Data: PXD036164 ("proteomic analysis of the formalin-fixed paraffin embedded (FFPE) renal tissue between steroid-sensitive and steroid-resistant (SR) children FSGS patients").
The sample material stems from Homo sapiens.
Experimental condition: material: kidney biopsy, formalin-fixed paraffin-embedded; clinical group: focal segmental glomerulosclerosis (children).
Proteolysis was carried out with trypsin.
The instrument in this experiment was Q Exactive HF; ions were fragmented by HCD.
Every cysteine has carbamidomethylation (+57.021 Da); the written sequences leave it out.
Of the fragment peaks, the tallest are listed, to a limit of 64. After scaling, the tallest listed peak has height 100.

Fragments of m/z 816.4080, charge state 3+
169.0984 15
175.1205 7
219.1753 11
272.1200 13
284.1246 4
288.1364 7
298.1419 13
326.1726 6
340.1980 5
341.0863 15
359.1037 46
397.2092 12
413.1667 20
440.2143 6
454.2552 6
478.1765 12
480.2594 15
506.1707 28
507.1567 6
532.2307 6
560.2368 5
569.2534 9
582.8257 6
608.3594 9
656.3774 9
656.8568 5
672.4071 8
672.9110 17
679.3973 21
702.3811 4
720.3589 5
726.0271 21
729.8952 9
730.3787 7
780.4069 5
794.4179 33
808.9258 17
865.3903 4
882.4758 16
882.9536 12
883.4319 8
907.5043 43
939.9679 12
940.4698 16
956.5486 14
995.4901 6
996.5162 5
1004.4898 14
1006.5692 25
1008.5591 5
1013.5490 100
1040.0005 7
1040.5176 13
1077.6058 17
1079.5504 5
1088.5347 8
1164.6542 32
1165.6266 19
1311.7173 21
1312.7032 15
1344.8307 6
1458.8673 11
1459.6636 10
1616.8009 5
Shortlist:
* VGDPAEDFGTFFSAVIDAKSFAR (99%)
Molecular formula: C112H163N27O35
Cleavages seen: 18 of 22
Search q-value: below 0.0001
Protein: Delta-1-pyrroline-5-carboxylate dehydrogenase, mitochondrial (ALDH4A1, P30038)
Protein positions: 377-399
Protein's organism: Homo sapiens
Neutral mass: 2446.202 Da
Residues whose order the peaks leave open: V1-D3, S20-A22
Ions assigned: {"169.0984": "internal PA", "175.1205": "y1", "272.1200": "b3", "284.1246": "internal DPA", "298.1419": "internal PAE", "340.1980": "y6^2", "413.1667": "internal DPAE", "440.2143": "b5", "454.2552": "y8^2", "480.2594": "y4", "560.2368": "internal PAEDF", "569.2534": "b6", "582.8257": "y11^2", "608.3594": "y5", "679.3973": "y6", "726.0271": "y20^3", "729.8952": "y13^2", "780.4069": "y14^2", "794.4179": "y7", "808.9258": "y15^2", "882.4758": "y16^2", "907.5043": "y8", "939.9679": "y17^2", "940.4698": "y17^2+i", "995.4901": "y18-H2O^2", "1004.4898": "y18^2", "1006.5692": "y9", "1040.0005": "y19^2", "1077.6058": "y10", "1079.5504": "y20-H2O^2", "1088.5347": "y20^2", "1164.6542": "y11", "1311.7173": "y12"}